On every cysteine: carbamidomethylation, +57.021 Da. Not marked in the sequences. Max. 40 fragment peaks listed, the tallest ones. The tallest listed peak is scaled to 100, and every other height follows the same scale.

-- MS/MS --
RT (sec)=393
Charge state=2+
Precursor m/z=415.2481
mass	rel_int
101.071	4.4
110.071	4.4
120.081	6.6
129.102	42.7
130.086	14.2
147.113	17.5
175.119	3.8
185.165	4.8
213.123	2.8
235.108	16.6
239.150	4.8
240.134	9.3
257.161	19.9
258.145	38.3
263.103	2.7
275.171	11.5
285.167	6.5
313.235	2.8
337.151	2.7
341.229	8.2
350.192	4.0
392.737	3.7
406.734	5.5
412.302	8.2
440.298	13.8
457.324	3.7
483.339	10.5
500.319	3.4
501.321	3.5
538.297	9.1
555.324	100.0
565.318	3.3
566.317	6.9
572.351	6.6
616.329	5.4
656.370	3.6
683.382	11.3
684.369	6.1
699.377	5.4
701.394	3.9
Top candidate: RALVDQK
How sure: near certain, 98%
Mods: none
Bonds covered: 4 of 6
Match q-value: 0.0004
Organism: Homo sapiens
Residues the ladder does not order: R1-L3
Marked peaks: [(101.07, "Q immonium"), (129.10, "y1-H2O"), (130.09, "y1-NH3"), (147.11, "y1"), (257.16, "y2-H2O"), (258.15, "y2-NH3"), (275.17, "y2"), (313.24, "a3"), (341.23, "b3"), (406.73, "prec-NH3²⁺"), (412.30, "a4"), (440.30, "b4"), (538.30, "b5-NH3"), (555.32, "b5"), (683.38, "b6")]

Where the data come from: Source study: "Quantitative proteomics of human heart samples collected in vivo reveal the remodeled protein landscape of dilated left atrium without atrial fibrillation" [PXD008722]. The origin of the sample is Homo sapiens. Experimental condition: material: right atrium biopsy; clinical group: mitral valve regurgitation; fraction: 12. Digest: trypsin. Spectra were acquired by HCD fragmentation; the instrument was Q Exactive.